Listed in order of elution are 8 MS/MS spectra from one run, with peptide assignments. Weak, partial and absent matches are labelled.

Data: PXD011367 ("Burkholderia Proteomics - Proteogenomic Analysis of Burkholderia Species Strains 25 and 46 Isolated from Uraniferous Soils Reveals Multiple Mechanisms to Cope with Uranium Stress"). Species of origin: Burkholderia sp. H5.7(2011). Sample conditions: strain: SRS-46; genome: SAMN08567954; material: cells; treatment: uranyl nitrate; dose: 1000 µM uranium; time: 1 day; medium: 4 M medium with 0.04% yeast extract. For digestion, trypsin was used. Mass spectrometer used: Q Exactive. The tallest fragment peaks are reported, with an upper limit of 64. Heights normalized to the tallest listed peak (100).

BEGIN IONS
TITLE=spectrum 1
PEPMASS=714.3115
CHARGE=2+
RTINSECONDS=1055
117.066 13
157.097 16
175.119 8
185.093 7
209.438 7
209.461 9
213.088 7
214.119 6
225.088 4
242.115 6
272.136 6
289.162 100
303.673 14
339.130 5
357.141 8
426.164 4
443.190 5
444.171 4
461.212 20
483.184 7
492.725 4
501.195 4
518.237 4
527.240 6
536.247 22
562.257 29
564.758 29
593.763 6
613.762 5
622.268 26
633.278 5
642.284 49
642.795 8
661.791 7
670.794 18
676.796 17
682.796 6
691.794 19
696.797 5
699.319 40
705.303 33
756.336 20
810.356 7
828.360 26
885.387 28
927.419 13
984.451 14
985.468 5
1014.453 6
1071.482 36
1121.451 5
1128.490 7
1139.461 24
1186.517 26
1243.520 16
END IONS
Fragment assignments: none
Putative IDs: unassigned

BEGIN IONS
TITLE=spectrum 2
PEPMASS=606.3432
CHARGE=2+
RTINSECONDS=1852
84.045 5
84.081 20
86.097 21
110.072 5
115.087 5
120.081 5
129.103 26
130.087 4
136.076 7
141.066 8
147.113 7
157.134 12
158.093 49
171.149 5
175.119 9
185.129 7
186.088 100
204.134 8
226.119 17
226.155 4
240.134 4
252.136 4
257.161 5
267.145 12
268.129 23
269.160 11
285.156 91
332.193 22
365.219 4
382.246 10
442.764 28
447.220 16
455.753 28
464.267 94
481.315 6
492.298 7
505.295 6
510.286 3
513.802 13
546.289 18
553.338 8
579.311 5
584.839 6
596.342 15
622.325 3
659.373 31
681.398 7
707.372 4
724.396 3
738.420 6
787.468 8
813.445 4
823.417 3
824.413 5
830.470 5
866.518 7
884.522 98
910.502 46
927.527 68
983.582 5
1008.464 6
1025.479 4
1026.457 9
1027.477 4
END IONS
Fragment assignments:
186.088 → b2+
464.267 → y9++
285.156 → b3+
927.527 → y9+
158.093 → a2+
910.502 → y9-NH3+
659.373 → y7+
455.753 → y9-NH3++
129.103 → y1-H2O+
268.129 → b3-NH3+
332.193 → y4+
86.097 → imm. L/I
84.081 → imm. K-NH3
546.289 → y6+
447.220 → y5+
596.342 → internal-PK(+43.01)LVD
513.802 → y10++
267.145 → b3-H2O+
269.160 → internal-PK(+43.01)
382.246 → internal-PK(+43.01)L
204.134 → y2+
147.113 → y1+
481.315 → internal-VPK(+43.01)L
830.470 → y8+
257.161 → a3+
813.445 → y8-NH3+
130.087 → y1-NH3+
Putative IDs:
  NAVPK(+43.01)LVDGAGK (0.90)
Cleavages seen: 9 of 11
Order not fixed by the main ion series: N1-A2, G9-A10

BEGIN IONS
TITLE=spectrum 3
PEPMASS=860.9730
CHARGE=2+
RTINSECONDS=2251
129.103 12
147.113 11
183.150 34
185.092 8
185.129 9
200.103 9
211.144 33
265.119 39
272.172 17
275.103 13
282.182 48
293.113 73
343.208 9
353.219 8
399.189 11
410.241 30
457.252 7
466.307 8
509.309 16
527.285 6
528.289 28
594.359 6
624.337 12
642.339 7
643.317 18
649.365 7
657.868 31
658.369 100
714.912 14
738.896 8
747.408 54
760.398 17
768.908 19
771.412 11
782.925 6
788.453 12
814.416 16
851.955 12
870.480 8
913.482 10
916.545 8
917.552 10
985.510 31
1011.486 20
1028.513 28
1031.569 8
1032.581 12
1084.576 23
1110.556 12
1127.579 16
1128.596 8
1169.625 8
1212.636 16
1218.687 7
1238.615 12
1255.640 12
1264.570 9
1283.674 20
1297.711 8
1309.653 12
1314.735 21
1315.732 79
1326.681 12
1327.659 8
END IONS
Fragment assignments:
282.182 → b3+
410.241 → internal-PLAQ
528.289 → y5+
1028.513 → y9+
1011.486 → y9-NH3+
768.908 → y14++
643.317 → y6+
760.398 → y14-NH3++
272.172 → y2+
814.416 → y7+
509.309 → internal-PLAQV
1127.579 → y10+
624.337 → b12-NH3++
1110.556 → y10-NH3+
1309.653 → y12-NH3+
1326.681 → y12+
1238.615 → y11-NH3+
1255.640 → y11+
913.482 → y8+
185.129 → b2+
343.208 → y3+
353.219 → internal-APLA
466.307 → b5+
457.252 → y4+
594.359 → b6+
Putative IDs:
  IAPLAQVDVK(+43.01)DANAPR (0.90)
Cleavages seen: 13 of 15
Order not fixed by the main ion series: I1-A2, P15-R16

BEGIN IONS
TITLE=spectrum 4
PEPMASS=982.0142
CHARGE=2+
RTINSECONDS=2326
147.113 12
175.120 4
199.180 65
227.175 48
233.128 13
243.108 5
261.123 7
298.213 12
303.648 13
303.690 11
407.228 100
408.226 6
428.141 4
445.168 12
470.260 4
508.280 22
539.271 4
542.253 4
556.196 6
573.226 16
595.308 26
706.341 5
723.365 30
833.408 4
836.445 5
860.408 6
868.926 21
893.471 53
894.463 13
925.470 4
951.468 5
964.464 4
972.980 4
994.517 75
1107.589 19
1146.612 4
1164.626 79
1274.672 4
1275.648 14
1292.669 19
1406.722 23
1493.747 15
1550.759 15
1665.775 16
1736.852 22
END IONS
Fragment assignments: none
Putative IDs: no peptide assigned

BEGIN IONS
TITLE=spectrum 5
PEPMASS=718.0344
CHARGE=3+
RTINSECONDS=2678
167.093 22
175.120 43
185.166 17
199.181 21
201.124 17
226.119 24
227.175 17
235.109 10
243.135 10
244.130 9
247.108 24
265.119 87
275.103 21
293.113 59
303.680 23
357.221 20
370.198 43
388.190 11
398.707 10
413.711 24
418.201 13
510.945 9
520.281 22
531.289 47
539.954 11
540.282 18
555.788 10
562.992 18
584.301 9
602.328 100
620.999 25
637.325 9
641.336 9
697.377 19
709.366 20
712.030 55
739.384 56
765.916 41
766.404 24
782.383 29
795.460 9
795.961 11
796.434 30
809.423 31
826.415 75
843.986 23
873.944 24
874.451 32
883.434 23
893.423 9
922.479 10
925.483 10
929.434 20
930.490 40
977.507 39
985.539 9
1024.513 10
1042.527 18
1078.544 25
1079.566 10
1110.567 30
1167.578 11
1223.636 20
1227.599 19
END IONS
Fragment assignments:
602.328 → y5+
265.119 → a2+
826.415 → y7+
293.113 → b2+
739.384 → y6+
712.030 → precursor-H2O+++
531.289 → y4+
370.198 → y6++
175.120 → y1+
765.916 → y13++
930.490 → y16++
874.451 → y15++ isotope
809.423 → y14++
1110.567 → y10+
873.944 → y15++
413.711 → y7++
199.181 → internal-LI-CO
275.103 → b2-H2O+
929.434 → b7+
1223.636 → y11+
1227.599 → b10+
1042.527 → b8+
227.175 → internal-LI
418.201 → y3+
388.190 → b3-H2O+
925.483 → y8+
555.788 → y10++
1024.513 → b8-H2O+
243.135 → internal-LE
Putative IDs:
  EYLESH(+57.02)LIANVSHALNER (0.65)
  none of these (0.35)

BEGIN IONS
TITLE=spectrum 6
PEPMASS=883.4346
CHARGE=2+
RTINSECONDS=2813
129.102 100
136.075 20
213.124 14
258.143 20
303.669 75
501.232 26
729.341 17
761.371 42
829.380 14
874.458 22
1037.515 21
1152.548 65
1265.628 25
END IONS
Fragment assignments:
129.102 → a1+
1152.548 → y10+
761.371 → y7+
501.232 → b4+
1265.628 → y11+
874.458 → y8+
1037.515 → y9+
258.143 → b2+
136.075 → imm. Y
729.341 → b6+
Putative IDs:
  (+57.02)-VTDQIDYLSAIEEGR (0.35)
  none of these (0.65)

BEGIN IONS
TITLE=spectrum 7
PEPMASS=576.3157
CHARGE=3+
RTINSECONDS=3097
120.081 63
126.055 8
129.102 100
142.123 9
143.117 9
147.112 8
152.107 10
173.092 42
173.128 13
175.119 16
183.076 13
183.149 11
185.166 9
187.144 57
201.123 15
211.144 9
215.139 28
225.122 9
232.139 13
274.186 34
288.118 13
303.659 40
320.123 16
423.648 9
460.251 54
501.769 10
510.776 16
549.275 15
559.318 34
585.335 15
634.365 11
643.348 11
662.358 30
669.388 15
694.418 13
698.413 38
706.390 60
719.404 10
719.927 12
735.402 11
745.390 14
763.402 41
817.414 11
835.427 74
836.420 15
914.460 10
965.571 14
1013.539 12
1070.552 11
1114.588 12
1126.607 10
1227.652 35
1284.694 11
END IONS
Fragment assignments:
835.427 → y7+
120.081 → imm. F
706.390 → y6+
187.144 → internal-LT-CO
460.251 → y4+
763.402 → b7+
559.318 → y5+
274.186 → y2+
662.358 → b6+
215.139 → internal-LT
510.776 → b9++
175.119 → y1+
549.275 → b5+
201.123 → internal-SL
745.390 → b7-H2O+
173.128 → internal-SL-CO
817.414 → y7-H2O+
634.365 → a6+
501.769 → b9-H2O++
Putative IDs:
  RGFTSLTKEFVGEVR as its M+1 isotope (0.99)
Cleavages seen: 9 of 14
Order not fixed by the main ion series: R1-S5, G12-E13

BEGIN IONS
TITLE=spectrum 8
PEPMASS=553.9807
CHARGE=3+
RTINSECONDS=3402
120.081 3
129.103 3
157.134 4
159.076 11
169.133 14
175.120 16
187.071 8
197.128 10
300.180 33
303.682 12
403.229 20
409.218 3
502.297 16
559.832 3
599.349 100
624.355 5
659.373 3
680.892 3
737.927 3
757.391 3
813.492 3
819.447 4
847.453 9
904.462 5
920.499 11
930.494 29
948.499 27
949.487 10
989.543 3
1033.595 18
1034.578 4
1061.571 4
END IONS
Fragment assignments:
599.349 → y5+
300.180 → y5++
930.494 → b9-H2O+
948.499 → b9+
403.229 → y3+
1033.595 → a10+
175.120 → y1+
502.297 → y4+
169.133 → internal-PV-CO
159.076 → a2+
920.499 → a9+
197.128 → internal-PV
847.453 → b8+
187.071 → b2+
624.355 → y11++
1061.571 → b10+
680.892 → y12++
813.492 → y7+
Putative IDs:
  DALLEGLLTIPVVER + a sodium ion in place of a proton (+21.982 Da) (site open) (0.90)